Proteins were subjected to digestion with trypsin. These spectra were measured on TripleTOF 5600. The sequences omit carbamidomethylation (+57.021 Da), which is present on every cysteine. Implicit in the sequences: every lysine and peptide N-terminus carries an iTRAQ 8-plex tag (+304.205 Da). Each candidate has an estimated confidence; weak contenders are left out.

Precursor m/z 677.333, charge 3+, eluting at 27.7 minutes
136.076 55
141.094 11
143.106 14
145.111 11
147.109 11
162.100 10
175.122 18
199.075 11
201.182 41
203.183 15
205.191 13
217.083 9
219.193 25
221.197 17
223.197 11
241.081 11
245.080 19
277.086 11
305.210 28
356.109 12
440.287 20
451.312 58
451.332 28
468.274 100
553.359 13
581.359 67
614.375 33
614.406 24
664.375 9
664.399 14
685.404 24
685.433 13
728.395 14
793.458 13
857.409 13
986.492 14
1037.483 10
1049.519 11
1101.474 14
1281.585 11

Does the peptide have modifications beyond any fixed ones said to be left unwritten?
Yes. Reportable: oxidation on M3.

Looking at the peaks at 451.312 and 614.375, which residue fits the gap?
Difference 163.063, in line with tyrosine (Y) (residue mass 163.063).

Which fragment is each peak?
[(451.31, "y1 +K"), (614.38, "y2 +Y"), (468.27, "b1 +Y"), (581.36, "b2 +L"), (728.40, "b3 +M(ox)"), (986.49, "b5 +EE"), (664.40, "b3-64"), (440.29, "a1"), (553.36, "a2"), (277.09, "internal M(ox)E"), (136.08, "Y immonium"), (305.21, "whole tag")]

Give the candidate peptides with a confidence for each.
#1 YLM(ox)EEDEDAYK	near certain

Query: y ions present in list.
y1 and y2.